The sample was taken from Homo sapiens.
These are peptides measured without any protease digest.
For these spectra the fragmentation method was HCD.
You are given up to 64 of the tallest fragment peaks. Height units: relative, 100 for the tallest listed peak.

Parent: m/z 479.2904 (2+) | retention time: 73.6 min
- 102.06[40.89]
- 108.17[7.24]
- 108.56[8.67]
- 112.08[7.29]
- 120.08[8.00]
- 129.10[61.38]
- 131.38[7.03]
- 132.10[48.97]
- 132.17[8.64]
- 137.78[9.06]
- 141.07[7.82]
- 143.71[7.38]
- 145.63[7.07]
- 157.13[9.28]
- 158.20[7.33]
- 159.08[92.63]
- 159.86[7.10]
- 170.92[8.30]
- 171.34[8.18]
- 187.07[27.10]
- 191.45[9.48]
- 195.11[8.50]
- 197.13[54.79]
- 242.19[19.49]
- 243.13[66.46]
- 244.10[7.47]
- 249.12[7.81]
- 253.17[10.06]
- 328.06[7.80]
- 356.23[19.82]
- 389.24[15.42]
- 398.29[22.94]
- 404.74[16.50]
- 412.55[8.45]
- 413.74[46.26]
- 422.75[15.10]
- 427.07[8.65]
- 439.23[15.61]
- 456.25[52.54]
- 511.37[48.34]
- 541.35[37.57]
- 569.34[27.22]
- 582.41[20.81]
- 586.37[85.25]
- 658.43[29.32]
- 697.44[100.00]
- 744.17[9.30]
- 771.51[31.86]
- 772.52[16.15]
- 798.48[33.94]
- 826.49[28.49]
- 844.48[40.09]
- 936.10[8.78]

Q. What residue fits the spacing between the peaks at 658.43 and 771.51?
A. The gap equals 113.08 and corresponds to leucine or isoleucine (L/I), which has a residue mass of 113.08.

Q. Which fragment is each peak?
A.
132.10 → y(1)
389.24 → y(3)
658.43 → y(5)
771.51 → y(6)
187.07 → b(2)
456.25 → b(4)
569.34 → b(5)
697.44 → b(6)
826.49 → b(7)
413.74 → b(7)++
243.13 → y(2)-H2O
439.23 → b(4)-NH3
404.74 → b(7)-H2O++
159.08 → a(2)
541.35 → a(5)
798.48 → a(7)
242.19 → int(LK)
398.29 → int(RLK)
511.37 → int(IRLK)
102.06 → immonium E

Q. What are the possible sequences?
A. DAIRLKEI
Confidence in the match: high, 99%

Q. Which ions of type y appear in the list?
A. y1, y3, y5 and y6.

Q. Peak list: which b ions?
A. b2, b4, b5, b6 and b7.